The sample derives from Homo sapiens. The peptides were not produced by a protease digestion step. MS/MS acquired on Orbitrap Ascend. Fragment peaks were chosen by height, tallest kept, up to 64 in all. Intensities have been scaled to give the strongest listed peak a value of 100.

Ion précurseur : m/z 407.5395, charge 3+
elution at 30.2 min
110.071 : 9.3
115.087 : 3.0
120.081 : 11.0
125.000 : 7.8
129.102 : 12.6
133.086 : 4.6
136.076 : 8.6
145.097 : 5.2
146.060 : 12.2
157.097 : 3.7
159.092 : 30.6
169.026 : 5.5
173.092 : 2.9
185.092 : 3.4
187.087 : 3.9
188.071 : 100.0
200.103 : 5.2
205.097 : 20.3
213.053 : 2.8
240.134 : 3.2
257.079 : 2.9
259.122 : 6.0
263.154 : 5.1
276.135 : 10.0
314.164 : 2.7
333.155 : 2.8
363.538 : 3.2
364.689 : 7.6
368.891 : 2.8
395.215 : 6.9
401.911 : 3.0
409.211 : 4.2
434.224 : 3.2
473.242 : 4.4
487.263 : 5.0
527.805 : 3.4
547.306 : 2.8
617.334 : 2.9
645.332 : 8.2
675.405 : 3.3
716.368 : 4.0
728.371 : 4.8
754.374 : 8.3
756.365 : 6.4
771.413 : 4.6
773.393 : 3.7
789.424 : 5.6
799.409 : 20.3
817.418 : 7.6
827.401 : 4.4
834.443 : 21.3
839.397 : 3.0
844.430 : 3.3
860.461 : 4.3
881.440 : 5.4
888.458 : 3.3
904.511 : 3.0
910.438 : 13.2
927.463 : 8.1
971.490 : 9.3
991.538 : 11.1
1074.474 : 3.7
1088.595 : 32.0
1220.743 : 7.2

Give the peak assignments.
205.10: y1 +W | 276.14: y2 +A | 487.26: b4 | 645.33: b6 +SA | 817.42: b8 +TA | 409.21: b8^2 | 473.24: b9^2 +Q | 187.09: y1-18 | 314.16: b6-18^2 | 728.37: b7-18 | 364.69: b7-18^2 | 799.41: b8-18 | 927.46: b9-18 | 617.33: a6 | 789.42: a8 | 159.09: Imm-W

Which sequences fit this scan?
RSKDSATAQAW
Confidence: 0.99

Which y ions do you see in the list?
y1 and y2.

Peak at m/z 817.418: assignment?
Assignment for m/z 817.418: b8, i.e. the first 8 residues (RSKDSATA), charge 1+.

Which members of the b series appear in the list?
b4, b6, b8 and b9.